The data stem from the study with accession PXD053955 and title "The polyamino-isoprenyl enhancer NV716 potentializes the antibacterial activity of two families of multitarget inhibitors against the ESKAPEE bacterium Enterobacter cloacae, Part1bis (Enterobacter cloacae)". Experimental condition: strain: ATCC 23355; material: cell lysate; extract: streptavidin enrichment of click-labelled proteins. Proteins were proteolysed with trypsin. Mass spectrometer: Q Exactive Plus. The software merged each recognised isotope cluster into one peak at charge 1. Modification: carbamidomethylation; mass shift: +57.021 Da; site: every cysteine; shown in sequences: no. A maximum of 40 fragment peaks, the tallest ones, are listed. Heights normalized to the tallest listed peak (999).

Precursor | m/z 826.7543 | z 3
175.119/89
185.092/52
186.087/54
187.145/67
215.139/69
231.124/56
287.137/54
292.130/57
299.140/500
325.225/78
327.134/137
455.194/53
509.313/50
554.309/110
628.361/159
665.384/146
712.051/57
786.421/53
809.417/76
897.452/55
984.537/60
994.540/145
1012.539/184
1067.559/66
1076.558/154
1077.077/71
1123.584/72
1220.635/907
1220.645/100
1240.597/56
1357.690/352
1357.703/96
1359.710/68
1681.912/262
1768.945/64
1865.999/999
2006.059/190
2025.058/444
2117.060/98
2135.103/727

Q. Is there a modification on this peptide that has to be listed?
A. No modification to report.

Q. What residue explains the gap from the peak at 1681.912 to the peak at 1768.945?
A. Delta = 87.033; match: serine (S) (residue mass 87.032).

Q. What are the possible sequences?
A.
- YYQGTPSPVKHPELTDMVIFR (0.99)

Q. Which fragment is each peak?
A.
175.12 y1
185.09 int PS
186.09 int QG
187.15 int LT-CO
215.14 int LT
287.14 int QGT
292.13 int YQ
299.14 a2
325.23 int PVK
327.13 b2
455.19 b3
665.38 y5
994.54 y8
1012.54 y18++
1067.56 y19-H2O++
1076.56 y19++
1123.58 y9
1220.64 y10
1240.60 b11-H2O
1357.69 y11
1681.91 y14
1768.95 y15
1866.00 y16
2006.06 y18-H2O
2135.10 y19-NH3

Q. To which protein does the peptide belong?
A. Isocitrate dehydrogenase [NADP] (WP5S18C02_19170, A0A6S5JJM7), residues 133 to 153 (not unique: other genes encoding it, 7).

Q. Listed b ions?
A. b2 and b3.

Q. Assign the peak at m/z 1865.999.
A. The peak at m/z 1865.999 is y16: the last 16 residues (PSPVKHPELTDMVIFR), charge 1+.

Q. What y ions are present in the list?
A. y1, y5, y8, y9, y10, y11, y14, y15, y16, y18 and y19.